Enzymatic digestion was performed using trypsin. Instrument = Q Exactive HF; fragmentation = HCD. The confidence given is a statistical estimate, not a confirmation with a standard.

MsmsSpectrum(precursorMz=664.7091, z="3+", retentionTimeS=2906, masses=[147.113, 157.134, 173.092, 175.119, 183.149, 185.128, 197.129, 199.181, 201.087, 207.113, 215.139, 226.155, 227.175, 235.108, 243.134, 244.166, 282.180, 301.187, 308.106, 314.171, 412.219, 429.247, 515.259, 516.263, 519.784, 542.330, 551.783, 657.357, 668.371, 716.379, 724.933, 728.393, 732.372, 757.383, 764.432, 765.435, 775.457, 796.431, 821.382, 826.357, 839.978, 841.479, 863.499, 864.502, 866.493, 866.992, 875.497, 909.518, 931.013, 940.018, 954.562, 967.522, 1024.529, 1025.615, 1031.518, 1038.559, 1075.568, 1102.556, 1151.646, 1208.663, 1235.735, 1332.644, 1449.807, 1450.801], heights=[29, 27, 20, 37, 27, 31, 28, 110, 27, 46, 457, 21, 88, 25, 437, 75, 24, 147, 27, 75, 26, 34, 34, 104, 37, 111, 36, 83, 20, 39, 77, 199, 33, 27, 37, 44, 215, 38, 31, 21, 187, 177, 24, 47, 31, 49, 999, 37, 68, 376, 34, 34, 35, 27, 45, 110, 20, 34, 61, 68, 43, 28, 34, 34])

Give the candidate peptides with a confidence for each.
IEAETGRPIAILADLQGPK
How sure: 0.99

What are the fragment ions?
y1 = 147.113, int(IA-CO) = 157.134, int(EA-CO) = 173.092, int(IA) = 185.128, int(IL-CO) = 199.181, int(EA) = 201.087, a2 = 215.139, y2-H2O = 226.155, int(IL) = 227.175, b2 = 243.134, y2 = 244.166, int(PIA) = 282.180, y3 = 301.187, b3 = 314.171, y4-NH3 = 412.219, y4 = 429.247, b10++ = 519.784, y5 = 542.330, y6 = 657.357, y14++ = 724.933, y7 = 728.393, b7 = 757.383, y15++ = 775.457, y16++ = 839.978, y8 = 841.479, y17-H2O++ = 866.493, y17-NH3++ = 866.992, y17++ = 875.497, y18-H2O++ = 931.013, y18++ = 940.018, y9 = 954.562, b9 = 967.522, b10 = 1038.559, b11 = 1151.646, y12 = 1235.735, b14 = 1450.801

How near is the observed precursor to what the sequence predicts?
By calculation the m/z is 664.7090, which means an error of +0.2 ppm.

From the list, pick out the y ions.
y1, y2, y3, y4, y5, y6, y7, y8, y9, y12, y14, y15, y16, y17 and y18.

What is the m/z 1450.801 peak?
The ion observed at m/z 1450.801 is b14. It represents the first 14 residues (IEAETGRPIAILAD), charge 1+.

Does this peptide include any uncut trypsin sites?
None were missed.